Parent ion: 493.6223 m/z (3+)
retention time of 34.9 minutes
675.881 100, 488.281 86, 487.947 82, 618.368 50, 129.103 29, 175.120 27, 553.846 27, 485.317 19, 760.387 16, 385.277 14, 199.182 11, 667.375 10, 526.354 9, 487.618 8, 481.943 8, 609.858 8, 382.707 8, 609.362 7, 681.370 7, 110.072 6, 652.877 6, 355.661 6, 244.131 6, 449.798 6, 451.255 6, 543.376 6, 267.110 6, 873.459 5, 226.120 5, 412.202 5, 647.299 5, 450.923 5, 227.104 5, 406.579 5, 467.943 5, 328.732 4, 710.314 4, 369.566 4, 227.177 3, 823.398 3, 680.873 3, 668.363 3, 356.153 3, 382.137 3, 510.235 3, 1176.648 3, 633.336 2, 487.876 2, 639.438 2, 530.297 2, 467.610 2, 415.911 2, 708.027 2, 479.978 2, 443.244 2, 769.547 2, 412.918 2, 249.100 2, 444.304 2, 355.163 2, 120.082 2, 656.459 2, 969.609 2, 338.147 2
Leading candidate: KDEHAELIVLRR (very strong, 99%)
Elemental formula: C64H111N21O19
Calculated mass: 1477.8365 Da
Precursor error: +5.8 ppm
Explained intensity: 82%
Bonds covered: 10 of 11
Protein match: Sialidase-2 (NEU2, Q9Y3R4)
Location: 45-56
Protein's organism: Homo sapiens
Precursor neutral mass: 1477.845 Da
Residues whose order the peaks leave open: L10-R11
Fragment assignments:
110.072 → Imm-H
175.120 → y1
199.182 → internal LI-CO
226.120 → b2-H2O
227.104 → b2-NH3
227.177 → internal LI
244.131 → b2
249.100 → internal EH-H2O
267.110 → internal EH
328.732 → y5²⁺
338.147 → internal EHA
355.163 → b3-H2O
355.661 → b6²⁺
369.566 → y9³⁺
382.137 → internal DEH
385.277 → y6²⁺
412.202 → b7²⁺
444.304 → y3
449.798 → y7²⁺
450.923 → y11³⁺
451.255 → y11³⁺ 13C
485.317 → y8²⁺
487.618 → parent-H2O³⁺
487.947 → parent-NH3³⁺
488.281 → parent-NH3³⁺ 13C
510.235 → b4
526.354 → y4-NH3
543.376 → y4
553.846 → y9²⁺
609.362 → y10-H2O²⁺
609.858 → y10-NH3²⁺
618.368 → y10²⁺
639.438 → y5-NH3
652.877 → b11²⁺
656.459 → y5
667.375 → y11-NH3²⁺
675.881 → y11²⁺
710.314 → b6
769.547 → y6
823.398 → b7

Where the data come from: Sampled organism(s): Homo sapiens. Proteins were subjected to digestion with trypsin. Dissociation method: HCD.